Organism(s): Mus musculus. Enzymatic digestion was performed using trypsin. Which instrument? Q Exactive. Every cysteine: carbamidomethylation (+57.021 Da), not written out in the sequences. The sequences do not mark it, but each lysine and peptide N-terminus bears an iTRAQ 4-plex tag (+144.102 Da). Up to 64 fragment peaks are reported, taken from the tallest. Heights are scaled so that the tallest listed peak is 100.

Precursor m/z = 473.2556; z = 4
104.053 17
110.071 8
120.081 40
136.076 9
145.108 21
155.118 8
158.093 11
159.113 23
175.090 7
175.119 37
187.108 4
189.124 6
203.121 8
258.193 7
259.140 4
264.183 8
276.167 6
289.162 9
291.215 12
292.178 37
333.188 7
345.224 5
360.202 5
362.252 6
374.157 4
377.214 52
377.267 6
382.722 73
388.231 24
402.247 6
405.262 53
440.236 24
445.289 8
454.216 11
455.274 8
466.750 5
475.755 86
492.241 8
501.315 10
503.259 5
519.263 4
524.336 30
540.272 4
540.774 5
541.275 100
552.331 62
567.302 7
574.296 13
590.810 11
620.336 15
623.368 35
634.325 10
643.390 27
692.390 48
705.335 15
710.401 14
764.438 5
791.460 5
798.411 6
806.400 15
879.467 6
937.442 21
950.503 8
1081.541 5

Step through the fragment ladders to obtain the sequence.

Precursor (4+) at m/z 473.2556: neutral mass 1888.993 Da.

Reading from the C-terminal end, the y series starts at water plus a proton (19.018):
y1 175.119: +156.101 = R
y2 276.167: +101.048 = T
y3 377.214: +101.047 = T
y4 492.241: +115.027 = D
y5 764.438: +272.197 = K(+144.10)
y6 879.467: +115.029 = D
y7 950.503: +71.036 = A
y8 1081.541: +131.038 = M
From the final y ion to the full peptide (MH+): 808.46 = a gap that this step does not resolve

Starting from a proton (1.007), the b series reads from the N-terminus:
b1 292.178: +291.171 = F with the terminal +144.10
b2 405.262: +113.084 = L/I
b3 552.331: +147.069 = F
b4 623.368: +71.037 = A
b5 710.401: +87.033 = S

Between the cleavages of b 710.401 and y 1081.541, by the precursor mass: 99.07 = V

Answer: the peptide is FLFASVMADKDTTR, with calculated mass 1888.996 Da. The mass differences alone cannot distinguish L from I.

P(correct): 99%
Peak annotations: 104.053 = imm(M) | 120.081 = imm(F) | 145.108 = whole tag | 158.093 = y1-NH3 | 159.113 = SV-CO internal | 175.119 = y1 | 187.108 = SV internal | 259.140 = y2-NH3 | 264.183 = a1 | 276.167 = y2 | 292.178 = b1 | 377.214 = y3 | 377.267 = a2 | 382.722 = y5++ | 388.231 = DK internal | 405.262 = b2 | 440.236 = y6++ | 466.750 = y7-H2O++ | 475.755 = y7++ | 492.241 = y4 | 503.259 = DKD internal | 524.336 = a3 | 541.275 = y8++ | 552.331 = b3 | 574.296 = ADKD internal | 590.810 = y9++ | 623.368 = b4 | 634.325 = y10++ | 692.390 = b5-H2O | 710.401 = b5 | 764.438 = y5 | 791.460 = b6-H2O | 879.467 = y6 | 950.503 = y7 | 1081.541 = y8